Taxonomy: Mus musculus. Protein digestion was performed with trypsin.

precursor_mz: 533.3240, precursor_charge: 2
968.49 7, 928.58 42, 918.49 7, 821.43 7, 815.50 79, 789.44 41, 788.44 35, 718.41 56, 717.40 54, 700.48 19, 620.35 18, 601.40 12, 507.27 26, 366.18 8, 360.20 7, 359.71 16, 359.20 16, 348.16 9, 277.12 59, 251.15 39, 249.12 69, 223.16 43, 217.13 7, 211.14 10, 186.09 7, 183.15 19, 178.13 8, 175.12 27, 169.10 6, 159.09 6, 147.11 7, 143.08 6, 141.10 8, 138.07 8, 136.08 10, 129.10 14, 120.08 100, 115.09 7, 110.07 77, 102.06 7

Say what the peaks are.
y(1) +R: 175.12
y(5): 601.40
y(6) +V: 700.48
y(7) +D: 815.50
y(8) +L: 928.58
b(2) +HL: 251.15
b(3) +D: 366.18
b(3)-H2O: 348.16
a(2): 223.16
immonium H: 110.07

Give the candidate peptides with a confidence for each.
HLDVVTLLR
Confidence: near certain, 99%
Lower-ranked matches: n/a
Probably mixed in: FEAPLFNAR/2 at m/z 532.78, with b(2) 277.12, y(3) 360.20, y(4) 507.27, y(5) 620.35, y(6) 717.40, y(7) 788.44